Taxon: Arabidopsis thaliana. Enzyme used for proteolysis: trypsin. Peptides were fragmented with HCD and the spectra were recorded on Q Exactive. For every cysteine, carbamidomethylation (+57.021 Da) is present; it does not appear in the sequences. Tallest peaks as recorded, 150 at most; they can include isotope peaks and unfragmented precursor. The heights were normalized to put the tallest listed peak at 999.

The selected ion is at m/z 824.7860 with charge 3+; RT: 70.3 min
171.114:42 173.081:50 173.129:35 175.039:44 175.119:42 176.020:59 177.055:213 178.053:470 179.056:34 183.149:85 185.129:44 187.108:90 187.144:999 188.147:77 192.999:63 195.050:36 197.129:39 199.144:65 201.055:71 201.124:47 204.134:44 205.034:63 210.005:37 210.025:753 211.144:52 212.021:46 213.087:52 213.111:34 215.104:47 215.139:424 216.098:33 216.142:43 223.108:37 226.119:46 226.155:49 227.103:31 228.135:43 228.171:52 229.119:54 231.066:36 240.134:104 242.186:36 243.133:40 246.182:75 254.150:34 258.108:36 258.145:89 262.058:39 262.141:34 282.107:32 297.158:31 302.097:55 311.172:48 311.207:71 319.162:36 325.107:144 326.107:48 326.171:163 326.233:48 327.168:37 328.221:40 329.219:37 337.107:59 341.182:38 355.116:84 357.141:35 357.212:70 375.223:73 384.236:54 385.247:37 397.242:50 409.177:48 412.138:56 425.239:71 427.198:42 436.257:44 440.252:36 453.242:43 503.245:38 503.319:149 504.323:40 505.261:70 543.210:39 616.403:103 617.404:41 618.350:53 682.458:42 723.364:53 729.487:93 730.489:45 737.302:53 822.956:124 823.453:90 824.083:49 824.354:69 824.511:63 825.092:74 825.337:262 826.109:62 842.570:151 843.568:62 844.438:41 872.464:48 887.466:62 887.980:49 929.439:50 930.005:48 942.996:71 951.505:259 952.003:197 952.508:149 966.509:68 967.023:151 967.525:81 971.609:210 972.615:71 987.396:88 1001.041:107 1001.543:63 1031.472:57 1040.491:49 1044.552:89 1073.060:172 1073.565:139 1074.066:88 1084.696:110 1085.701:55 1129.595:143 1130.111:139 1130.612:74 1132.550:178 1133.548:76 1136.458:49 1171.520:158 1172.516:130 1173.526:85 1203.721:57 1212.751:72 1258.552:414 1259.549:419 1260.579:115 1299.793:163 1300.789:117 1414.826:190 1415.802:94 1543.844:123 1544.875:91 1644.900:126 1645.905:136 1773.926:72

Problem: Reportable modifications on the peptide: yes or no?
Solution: No reportable modification.

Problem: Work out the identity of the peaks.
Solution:
y2 +VK	246.182
y3 +E	375.223
y4 +K	503.319
y5 +L	616.403
y6 +L	729.487
y7 +L	842.570
y8 +E	971.609
y9 +I	1084.696
y10 +Q	1212.751
y11 +S	1299.793
y12 +D	1414.826
y13 +E	1543.844
y14 +T	1644.900
y14++	822.956
y15 +E	1773.926
y15++	887.466
y17++ +GA	951.505
y18++ +V	1001.041
y19++ +S	1044.552
y20++ +G	1073.060
y21++ +L	1129.595
b2 +TI	215.139
b3 +L	328.221
b4 +G	385.247
b13	1260.579
y2-H2O	228.171
y3-H2O	357.212
y17-NH3++	942.996
b2-H2O	197.129
a2	187.144
internal LG	171.114
internal SV	187.108
internal EV-CO	201.124
internal SQ	216.098
internal VGA	228.135
internal EV	229.119
internal KE-H2O	240.134
internal LK	242.186
internal IE	243.133
internal GAE	258.108
internal KE	258.145
a2 isotope	188.147
b2 isotope	216.142
y4 isotope	504.323
y5 isotope	617.404
y6 isotope	730.489
y14++ isotope	823.453
y7 isotope	843.568
y17++ isotope	952.003
y17++ 2nd isotope	952.508
y8 isotope	972.615
y18++ isotope	1001.543
y20++ isotope	1073.565
y20++ 2nd isotope	1074.066
y9 isotope	1085.701
y11 isotope	1300.789
y14 isotope	1645.905

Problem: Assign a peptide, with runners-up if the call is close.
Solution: TILGSVGAETEDSQIELLLKEVK
Reliability: very high

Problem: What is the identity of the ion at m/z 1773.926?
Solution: m/z 1773.926 = y15; the last 15 residues (ETEDSQIELLLKEVK), charge 1+.

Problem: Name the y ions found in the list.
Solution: y2, y3, y4, y5, y6, y7, y8, y9, y10, y11, y12, y13, y14, y15, y17, y18, y19, y20 and y21.

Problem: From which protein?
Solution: Large ribosomal subunit protein P2y (RPP2B, Q9SLF7), residues 25 to 47 (shared; other genes: 3).